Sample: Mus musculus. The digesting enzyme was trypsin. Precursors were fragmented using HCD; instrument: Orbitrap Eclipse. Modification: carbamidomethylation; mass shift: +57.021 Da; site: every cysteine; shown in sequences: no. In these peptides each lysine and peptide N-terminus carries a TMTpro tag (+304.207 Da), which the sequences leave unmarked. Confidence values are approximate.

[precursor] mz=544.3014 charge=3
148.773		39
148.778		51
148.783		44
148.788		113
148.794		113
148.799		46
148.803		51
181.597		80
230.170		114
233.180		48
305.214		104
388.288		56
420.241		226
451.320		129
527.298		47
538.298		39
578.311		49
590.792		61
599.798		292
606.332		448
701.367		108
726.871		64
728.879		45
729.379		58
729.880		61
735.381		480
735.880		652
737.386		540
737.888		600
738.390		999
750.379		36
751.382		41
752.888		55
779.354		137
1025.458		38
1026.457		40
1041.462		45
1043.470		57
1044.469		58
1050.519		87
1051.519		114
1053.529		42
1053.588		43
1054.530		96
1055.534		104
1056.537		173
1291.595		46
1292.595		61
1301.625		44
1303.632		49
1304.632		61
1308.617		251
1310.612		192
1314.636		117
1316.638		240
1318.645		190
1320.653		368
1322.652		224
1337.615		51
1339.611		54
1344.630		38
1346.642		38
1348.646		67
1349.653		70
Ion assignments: none
Likeliest peptide: none found
Neutral mass: 1629.882 Da